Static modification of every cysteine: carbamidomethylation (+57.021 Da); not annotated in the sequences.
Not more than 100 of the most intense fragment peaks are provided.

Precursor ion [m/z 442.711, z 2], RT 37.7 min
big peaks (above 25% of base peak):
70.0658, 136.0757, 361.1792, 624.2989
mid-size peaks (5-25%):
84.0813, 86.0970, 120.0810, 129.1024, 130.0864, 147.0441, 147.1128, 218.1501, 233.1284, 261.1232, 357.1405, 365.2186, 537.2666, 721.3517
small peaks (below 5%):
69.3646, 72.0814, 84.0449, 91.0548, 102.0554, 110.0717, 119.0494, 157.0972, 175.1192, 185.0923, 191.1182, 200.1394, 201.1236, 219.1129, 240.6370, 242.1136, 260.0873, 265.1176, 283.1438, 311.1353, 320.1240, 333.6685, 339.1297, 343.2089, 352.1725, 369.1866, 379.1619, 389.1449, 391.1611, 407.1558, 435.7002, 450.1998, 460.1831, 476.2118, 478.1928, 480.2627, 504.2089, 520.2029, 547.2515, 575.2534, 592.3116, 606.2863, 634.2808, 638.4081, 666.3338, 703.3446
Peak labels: 136.0757 is immonium Y; 70.0658 is immonium P; 361.1792 is y7(2+); 624.2989 is y6; 721.3517 is y7; 147.1128 is y1; 129.1024 is y1-H2O; 120.0810 is immonium F; 365.2186 is y3; 84.0813 is immonium K-NH3; 537.2666 is y5; 357.1405 is int. PSGD; 233.1284 is a2; 130.0864 is y1-NH3; 218.1501 is y2; 261.1232 is b2; 157.0972 is int. PS-CO; 185.0923 is int. PS; 504.2089 is int. PSGDF; 260.0873 is int. SGD; 191.1182 is int. FA-CO; 407.1558 is int. SGDF; 219.1129 is int. FA; 200.1394 is y2-H2O; 320.1240 is int. GDF; 606.2863 is y6-H2O; 201.1236 is y2-NH3; 703.3446 is y7-H2O; 352.1725 is y7-H2O(2+); 242.1136 is int. PSG; 520.2029 is b5; 391.1611 is int. GDFA
Suggested sequence: YPSGDFAK [very high, 99%]
Mods: none; Theoretical neutral mass: 883.4076 Da; Backbone bonds with an ion: 6 of 7; Protein's organism: Segatella baroniae; Observed mass: 883.407 Da; Residues the ladder does not order: G4-D5

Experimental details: Origin (species): Segatella baroniae B14. Sample conditions: strain: B14; material: cells; medium: M2-B. For digestion, trypsin was used. Run on Q Exactive HF, fragmented with HCD.